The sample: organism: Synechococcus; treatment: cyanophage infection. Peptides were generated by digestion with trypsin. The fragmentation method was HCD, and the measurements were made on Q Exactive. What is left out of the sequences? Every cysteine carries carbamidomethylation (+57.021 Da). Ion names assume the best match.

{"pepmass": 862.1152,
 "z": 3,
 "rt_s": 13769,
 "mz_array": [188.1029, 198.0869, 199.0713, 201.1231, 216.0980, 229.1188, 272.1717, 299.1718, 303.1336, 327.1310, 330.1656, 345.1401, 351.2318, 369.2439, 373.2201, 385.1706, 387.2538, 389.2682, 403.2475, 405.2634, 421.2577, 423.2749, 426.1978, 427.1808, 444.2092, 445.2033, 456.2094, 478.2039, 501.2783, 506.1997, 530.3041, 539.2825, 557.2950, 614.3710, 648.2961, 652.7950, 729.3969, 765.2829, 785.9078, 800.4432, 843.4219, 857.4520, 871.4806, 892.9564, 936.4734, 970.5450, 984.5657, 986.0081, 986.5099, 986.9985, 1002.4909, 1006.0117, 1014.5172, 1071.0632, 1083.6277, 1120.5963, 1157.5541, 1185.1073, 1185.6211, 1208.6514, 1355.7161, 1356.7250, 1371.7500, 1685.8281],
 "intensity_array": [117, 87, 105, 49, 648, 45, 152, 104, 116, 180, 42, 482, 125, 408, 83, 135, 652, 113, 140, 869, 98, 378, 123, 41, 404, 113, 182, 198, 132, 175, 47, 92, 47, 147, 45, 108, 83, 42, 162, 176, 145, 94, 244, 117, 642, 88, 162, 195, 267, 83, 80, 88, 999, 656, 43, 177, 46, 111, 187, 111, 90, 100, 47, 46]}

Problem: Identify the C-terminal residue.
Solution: Arginine, R.

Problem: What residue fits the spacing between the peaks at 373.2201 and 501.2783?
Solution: For a gap of 128.0582, the match is glutamine (Q), with residue mass 128.0586.

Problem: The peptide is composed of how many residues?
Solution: The peptide has 23 residues.

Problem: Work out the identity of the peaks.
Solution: 272.1717 y2, 373.2201 y3, 501.2783 y4, 800.4432 y6, 871.4806 y7, 984.5657 y8, 1208.6514 y10, 1355.7161 y11, 785.9078 y13^2, 1685.8281 y14, 843.4219 y14^2, 936.4734 y16^2, 986.0081 y17^2, 1071.0632 y19^2, 1120.5963 y20^2, 1185.1073 y21^2, 216.0980 b2, 345.1401 b3, 444.2092 b4, 557.2950 b5, 1014.5172 b10, 892.9564 b17^2, 299.1718 y5-NH3^2, 1006.0117 y18-NH3^2, 198.0869 b2-H2O, 199.0713 b2-NH3, 327.1310 b3-H2O, 426.1978 b4-H2O, 427.1808 b4-NH3, 539.2825 b5-H2O, 188.1029 a2, 986.5099 a10, 201.1231 int. EV-CO, 229.1188 int. EV, 330.1656 int. TEV, 1356.7250 y11 isotope

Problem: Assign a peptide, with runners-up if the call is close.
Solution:
  NTEVLGVSVDSQFSHLAWIQTPR - 99%

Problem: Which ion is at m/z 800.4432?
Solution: What appears at m/z 800.4432 is y6, namely the last 6 residues (WIQTPR), charge 1+.

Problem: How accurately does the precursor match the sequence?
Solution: The m/z should be 862.1100 in theory, so the error is +6.0 ppm.